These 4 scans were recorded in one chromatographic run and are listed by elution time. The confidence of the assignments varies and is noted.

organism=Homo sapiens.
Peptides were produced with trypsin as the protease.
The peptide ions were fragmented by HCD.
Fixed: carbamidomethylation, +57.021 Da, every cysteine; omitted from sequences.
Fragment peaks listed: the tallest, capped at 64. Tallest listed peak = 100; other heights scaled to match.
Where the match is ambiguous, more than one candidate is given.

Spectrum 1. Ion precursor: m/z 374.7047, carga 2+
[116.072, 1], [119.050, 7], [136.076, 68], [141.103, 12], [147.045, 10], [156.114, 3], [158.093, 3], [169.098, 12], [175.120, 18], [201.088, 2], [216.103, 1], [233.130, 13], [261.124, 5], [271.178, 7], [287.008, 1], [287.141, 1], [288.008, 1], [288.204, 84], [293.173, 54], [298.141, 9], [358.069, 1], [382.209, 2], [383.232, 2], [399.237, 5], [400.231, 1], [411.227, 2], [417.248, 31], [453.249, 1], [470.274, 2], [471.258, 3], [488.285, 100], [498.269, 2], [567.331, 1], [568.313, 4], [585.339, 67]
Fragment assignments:
mz,ion
175.120,y1
288.204,y2
417.248,y3
488.285,y4
585.339,y5
293.173,y5^2+
261.124,b2
158.093,y1-17
271.178,y2-17
399.237,y3-18
470.274,y4-18
471.258,y4-17
567.331,y5-18
568.313,y5-17
233.130,a2
141.103,internal PA-28
169.098,internal PA
201.088,internal AE
298.141,internal PAE
411.227,internal PAEI
136.076,imm Y
Proposed sequence: YPAEIR - 99%
Modified residues: none

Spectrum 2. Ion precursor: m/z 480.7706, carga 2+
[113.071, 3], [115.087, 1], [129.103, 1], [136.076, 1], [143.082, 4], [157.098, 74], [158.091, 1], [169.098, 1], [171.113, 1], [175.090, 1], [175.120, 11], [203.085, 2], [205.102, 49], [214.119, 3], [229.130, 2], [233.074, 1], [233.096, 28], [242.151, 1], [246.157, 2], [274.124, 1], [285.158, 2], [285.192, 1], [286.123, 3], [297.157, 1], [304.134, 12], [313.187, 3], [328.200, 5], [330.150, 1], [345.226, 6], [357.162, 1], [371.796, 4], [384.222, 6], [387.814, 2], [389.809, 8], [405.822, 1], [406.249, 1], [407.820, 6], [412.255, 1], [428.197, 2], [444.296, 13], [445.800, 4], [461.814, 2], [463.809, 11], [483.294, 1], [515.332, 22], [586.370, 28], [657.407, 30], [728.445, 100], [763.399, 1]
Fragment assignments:
mz,ion
175.120,y1
246.157,y2
345.226,y3
444.296,y4
515.332,y5
586.370,y6
657.407,y7
728.445,y8
233.096,b2
304.134,b3
158.091,y1-17
229.130,y2-17
328.200,y3-17
286.123,b3-18
357.162,b4-18
428.197,b5-18
205.102,a2
115.087,internal AA-28
143.082,internal AA
171.113,internal AV
175.090,internal MA-28
203.085,internal MA
214.119,internal AAA
242.151,internal AAV
274.124,internal MAA
285.158,internal AAAA
313.187,internal AAAV
Proposed sequence: TMAAAAVVAR - 99%
Modified residues: none

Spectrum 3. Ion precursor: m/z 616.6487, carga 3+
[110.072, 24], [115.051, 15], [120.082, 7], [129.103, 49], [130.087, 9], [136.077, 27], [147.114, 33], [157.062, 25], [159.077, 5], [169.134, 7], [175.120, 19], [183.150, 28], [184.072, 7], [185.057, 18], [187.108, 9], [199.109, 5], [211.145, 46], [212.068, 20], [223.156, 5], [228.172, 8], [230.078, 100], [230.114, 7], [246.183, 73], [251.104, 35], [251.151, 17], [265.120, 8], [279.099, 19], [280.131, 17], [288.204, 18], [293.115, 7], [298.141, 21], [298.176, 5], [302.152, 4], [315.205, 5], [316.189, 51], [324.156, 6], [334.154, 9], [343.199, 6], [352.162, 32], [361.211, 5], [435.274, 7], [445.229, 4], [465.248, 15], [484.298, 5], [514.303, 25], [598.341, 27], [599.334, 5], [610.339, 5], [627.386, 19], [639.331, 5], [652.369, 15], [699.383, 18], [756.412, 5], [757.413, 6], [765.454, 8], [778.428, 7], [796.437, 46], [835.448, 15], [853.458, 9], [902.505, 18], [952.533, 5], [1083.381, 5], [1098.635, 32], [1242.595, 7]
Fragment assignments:
mz,ion
147.114,y1
246.183,y2
361.211,y3
652.369,y5
765.454,y6
902.505,y7
1098.635,y9
230.078,b2
129.103,y1-18
130.087,y1-17
228.172,y2-18
343.199,y3-18
212.068,b2-18
610.339,internal PVHLY
110.072,imm H
136.077,imm Y
Proposed sequence: NN(deam)IDYEPVHLYKDVK - 70% or N(deam)NIDYEPVHLYKDVK - 25%

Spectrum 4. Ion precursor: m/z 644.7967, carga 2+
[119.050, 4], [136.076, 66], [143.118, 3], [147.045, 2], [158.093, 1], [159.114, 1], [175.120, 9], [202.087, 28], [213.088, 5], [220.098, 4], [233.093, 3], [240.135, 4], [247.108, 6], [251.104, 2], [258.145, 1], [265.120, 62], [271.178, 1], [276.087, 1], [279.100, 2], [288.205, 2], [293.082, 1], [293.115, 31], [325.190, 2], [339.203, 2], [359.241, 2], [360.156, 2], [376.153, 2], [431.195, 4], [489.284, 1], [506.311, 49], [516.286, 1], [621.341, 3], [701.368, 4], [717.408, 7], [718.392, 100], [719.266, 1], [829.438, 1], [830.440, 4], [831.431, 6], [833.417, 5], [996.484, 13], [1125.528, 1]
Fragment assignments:
mz,ion
175.120,y1
288.205,y2
359.241,y3
506.311,y4
621.341,y5
718.392,y6
833.417,y7
996.484,y8
1125.528,y9
293.115,b2
158.093,y1-17
271.178,y2-17
489.284,y4-17
701.368,y6-17
265.120,a2
213.088,internal DP
251.104,internal YD-28
279.100,internal YD
360.156,internal PN(deam)F
376.153,internal YDP
431.195,internal PN(deam)FA
136.076,imm Y
Proposed sequence: YEYDPN(deam)FAIR - 99%
Modified residues: deamidation on N6